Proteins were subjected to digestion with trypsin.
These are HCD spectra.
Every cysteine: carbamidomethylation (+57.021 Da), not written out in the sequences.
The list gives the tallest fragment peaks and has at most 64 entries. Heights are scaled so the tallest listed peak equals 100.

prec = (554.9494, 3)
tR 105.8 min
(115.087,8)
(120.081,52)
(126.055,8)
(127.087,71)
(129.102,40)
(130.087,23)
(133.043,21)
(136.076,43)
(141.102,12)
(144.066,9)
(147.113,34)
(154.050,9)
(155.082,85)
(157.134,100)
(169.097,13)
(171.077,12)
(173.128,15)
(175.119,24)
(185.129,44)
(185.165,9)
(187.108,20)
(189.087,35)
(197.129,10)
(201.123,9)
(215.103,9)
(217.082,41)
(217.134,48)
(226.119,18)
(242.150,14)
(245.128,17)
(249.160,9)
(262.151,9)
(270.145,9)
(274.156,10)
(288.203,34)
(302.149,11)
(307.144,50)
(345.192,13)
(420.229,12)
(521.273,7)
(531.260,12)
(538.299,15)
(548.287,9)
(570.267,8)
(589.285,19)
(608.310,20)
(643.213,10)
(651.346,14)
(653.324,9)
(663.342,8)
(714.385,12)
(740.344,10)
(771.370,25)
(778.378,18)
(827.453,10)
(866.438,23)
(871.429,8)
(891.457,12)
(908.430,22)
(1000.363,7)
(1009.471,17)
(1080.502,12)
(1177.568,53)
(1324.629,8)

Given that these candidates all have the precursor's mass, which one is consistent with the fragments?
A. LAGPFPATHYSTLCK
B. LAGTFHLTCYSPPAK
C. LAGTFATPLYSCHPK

A: LAGPFPATHYSTLCK. b and y ions matched to peaks: 14 for A, 3 for B and 3 for C.

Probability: 99%
Explained peaks: y1 = 147.11 | y2 = 307.14 | y3 = 420.23 | y4 = 521.27 | y5 = 608.31 | y6 = 771.37 | y7 = 908.43 | y8 = 1009.47 | y9 = 1080.50 | y10 = 1177.57 | y10^2 = 589.29 | y11 = 1324.63 | b2 = 185.13 | b3 = 242.15 | y1-18 = 129.10 | y1-17 = 130.09 | a2 = 157.13 | internal GP-28 = 127.09 | internal PA-28 = 141.10 | internal GP = 155.08 | internal PA = 169.10 | internal ST-18 = 171.08 | internal ST = 189.09 | internal PF-28 = 217.13 | internal AGP = 226.12 | internal PF = 245.13 | internal PAT = 270.15 | internal GPF = 302.15 | internal PATHY = 570.27 | imm(F) = 120.08 | imm(C(cam)) = 133.04 | imm(Y) = 136.08